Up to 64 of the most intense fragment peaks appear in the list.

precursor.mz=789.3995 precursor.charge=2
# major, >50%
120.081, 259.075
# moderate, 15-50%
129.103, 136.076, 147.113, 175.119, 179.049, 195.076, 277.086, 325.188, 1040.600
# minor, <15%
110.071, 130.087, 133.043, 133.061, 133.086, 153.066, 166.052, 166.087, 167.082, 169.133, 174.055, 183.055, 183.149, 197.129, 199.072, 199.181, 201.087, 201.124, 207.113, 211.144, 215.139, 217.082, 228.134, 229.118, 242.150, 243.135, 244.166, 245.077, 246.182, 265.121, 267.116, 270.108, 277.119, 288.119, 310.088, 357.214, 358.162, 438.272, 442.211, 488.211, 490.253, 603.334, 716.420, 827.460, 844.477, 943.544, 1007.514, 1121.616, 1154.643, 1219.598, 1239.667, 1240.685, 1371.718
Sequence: (ac)-SM(ox)FNPVQLIDEVK [near certain]
Bond coverage: 10 of 12
Protein match: Uncharacterized protein LOC118275050 (LOC118275050, A0A9R0DDK8)
Residues: 2-14
Measured neutral mass: 1576.784 Da
Residues the ladder does not order: S1-M2, D10-E11
Matched peaks: 120.081 (F immonium) | 129.103 (y1-H2O+) | 130.087 (y1-NH3+) | 147.113 (y1+) | 169.133 (internal PV-CO) | 197.129 (internal PV) | 201.124 (internal ID-CO) | 217.082 (internal DE-CO) | 228.134 (internal VQ) | 229.118 (internal ID) | 242.150 (internal QL) | 245.077 (internal DE) | 246.182 (y2+) | 259.075 (b2-H2O+) | 277.086 (b2+) | 325.188 (internal PVQ) | 357.214 (y3-H2O+) | 358.162 (internal IDE) | 438.272 (internal PVQL) | 490.253 (y4+) | 603.334 (y5+) | 716.420 (y6+) | 844.477 (y7+) | 943.544 (y8+) | 1040.600 (y9+) | 1154.643 (y10+)

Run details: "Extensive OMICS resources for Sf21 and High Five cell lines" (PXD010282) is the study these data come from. Organisms in this study: Spodoptera frugiperda and Trichoplusia ni. Conditions of this sample: strain: Sf21; material: cells; extract: tryptic peptides, high pH reversed-phase prefractionated; method: MaxQuant Andromeda peak list, HCD FTMS. Digestion enzyme: trypsin. Multiply charged fragments may be listed at their singly charged m/z, since the data were charge-deconvoluted.